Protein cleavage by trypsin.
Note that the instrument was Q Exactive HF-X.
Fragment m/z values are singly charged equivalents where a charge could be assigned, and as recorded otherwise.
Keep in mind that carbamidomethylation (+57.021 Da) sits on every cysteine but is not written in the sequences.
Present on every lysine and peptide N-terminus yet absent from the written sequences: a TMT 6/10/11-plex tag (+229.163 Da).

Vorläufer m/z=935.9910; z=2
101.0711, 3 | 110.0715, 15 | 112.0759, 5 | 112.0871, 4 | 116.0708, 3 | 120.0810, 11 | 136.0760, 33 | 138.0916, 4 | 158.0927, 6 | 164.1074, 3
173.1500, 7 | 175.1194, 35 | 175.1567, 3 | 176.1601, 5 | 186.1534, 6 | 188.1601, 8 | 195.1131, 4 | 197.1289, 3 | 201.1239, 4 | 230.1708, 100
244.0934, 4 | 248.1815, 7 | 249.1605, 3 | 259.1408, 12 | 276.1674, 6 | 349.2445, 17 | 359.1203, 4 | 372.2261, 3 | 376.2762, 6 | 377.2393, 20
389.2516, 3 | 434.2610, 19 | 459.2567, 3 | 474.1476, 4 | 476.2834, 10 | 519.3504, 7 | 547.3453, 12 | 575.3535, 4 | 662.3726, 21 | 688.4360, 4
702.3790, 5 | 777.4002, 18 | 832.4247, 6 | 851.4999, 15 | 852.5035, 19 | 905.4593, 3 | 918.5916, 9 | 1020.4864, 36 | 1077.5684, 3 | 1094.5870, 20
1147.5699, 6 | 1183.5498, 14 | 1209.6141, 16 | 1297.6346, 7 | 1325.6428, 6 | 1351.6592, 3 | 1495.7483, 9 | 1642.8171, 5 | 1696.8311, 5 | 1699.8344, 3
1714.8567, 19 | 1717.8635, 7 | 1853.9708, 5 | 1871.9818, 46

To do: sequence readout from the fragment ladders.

From precursor m/z 935.9910 and charge 2+, the neutral mass comes to 1869.967 Da.

y ions in order from the C-terminus, measured from water plus a proton (19.018):
y1 175.1194: +156.1016 = R
y2 276.1674: +101.0480 = T
y3 389.2516: +113.0842 = L/I
y4 476.2834: +87.0318 = S
y5 575.3535: +99.0701 = V
y6 688.4360: +113.0825 = L/I
y7 851.4999: +163.0639 = Y
y9 1094.5870: +243.0871 = a gap that could be D + Q, or E + N, or G + W
y10 1209.6141: +115.0271 = D
Interval from the last y ion to the full peptide (MH+): 661.36 = an unresolved gap

Stepping through the b ions from the N-terminus, beginning from a proton (1.007):
b1 377.2393: +376.2320 = F with the terminal +229.16
b2 434.2610: +57.0217 = G
b3 547.3453: +113.0843 = L/I
b4 662.3726: +115.0273 = D
b5 777.4002: +115.0276 = D
b6 905.4593: +128.0591 = Q
b7 1020.4864: +115.0271 = D
b8 1183.5498: +163.0634 = Y

Peptide match FGIDDQDYLVSLTR; calc. mass 1869.968 Da. The ladders do not distinguish L from I.

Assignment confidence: high, 99%
Peak assignments:
  175.1194 y1
  276.1674 y2
  389.2516 y3
  476.2834 y4
  575.3535 y5
  688.4360 y6
  851.4999 y7
  1094.5870 y9
  1209.6141 y10
  377.2393 b1
  434.2610 b2
  547.3453 b3
  662.3726 b4
  777.4002 b5
  905.4593 b6
  1020.4864 b7
  1183.5498 b8
  158.0927 y1-NH3
  259.1408 y2-NH3
  372.2261 y3-NH3
  459.2567 y4-NH3
  1077.5684 y9-NH3
  349.2445 a1
  519.3504 a3
  201.1239 internal SL
  244.0934 internal DQ
  359.1203 internal DDQ
  474.1476 internal DDQD
  101.0711 Q immonium
  112.0871 R-NH3 immonium
  120.0810 F immonium
  136.0760 Y immonium
  230.1708 cleaved tag